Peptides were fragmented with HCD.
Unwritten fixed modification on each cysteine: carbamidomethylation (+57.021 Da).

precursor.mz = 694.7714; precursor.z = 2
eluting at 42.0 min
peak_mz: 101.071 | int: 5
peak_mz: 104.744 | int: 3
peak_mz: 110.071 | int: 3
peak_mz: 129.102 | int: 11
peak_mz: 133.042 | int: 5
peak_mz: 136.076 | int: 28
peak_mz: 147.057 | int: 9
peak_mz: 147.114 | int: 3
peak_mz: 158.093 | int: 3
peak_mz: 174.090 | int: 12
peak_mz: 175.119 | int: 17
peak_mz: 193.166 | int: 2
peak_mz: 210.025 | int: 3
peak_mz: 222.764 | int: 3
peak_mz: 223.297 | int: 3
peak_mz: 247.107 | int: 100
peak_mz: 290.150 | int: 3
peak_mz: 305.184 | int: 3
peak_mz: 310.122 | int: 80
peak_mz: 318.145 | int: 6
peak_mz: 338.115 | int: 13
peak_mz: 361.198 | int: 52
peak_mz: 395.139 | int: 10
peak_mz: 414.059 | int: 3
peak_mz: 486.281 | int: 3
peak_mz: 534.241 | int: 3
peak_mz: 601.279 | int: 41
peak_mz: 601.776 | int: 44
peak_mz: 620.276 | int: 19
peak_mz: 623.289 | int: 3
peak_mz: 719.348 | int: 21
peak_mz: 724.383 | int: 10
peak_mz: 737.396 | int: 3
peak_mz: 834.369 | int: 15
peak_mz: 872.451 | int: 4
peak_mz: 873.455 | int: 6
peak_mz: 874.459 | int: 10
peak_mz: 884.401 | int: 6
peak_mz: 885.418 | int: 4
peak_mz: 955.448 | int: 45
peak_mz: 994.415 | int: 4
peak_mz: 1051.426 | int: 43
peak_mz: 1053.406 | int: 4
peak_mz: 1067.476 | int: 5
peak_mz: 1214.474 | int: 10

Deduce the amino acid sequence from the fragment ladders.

For precursor m/z 694.7714 and charge 2+: neutral mass 1387.528 Da.

y-ion ladder, read starting at the C-terminus, from H2O plus a proton (19.018):
y1 175.119: +156.101 = R
y2 361.198: +186.079 = W
y? 620.276: +259.078 = a gap, left open
y? 719.348: +99.072 = V
y? 834.369: +115.021 = D
y? 994.415: +160.046 = C(+57.02)
y? 1051.426: +57.011 = G
y? 1214.474: +163.048 = Y
From the last y ion up to MH+: 174.06 = a mass that would fit S + S

b series, N-terminal end first, starting from the mass of a proton (1.007):
b? 338.115: +337.108 = a gap, left open
b? 395.139: +57.024 = G

What the steps support is [174.06]YGCDV[259.078]WR; they leave the rest open.

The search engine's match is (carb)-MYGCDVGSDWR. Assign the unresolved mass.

174.06 Da is (carb)-M, whose residues add up to 174.046.
259.078 Da is GSD, whose residues add up to 259.080.
Calculated mass 1387.529 Da; observed 1387.528 Da.

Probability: 99%
Peak identities: imm. C(cam) 133.042; imm. Y 136.076; a1 147.057; y1-NH3 158.093; y1 175.119; a2 310.122; b2 338.115; y2 361.198; b3 395.139; y5 620.276; y6 719.348; y7 834.369; y8 994.415; y9 1051.426; y10 1214.474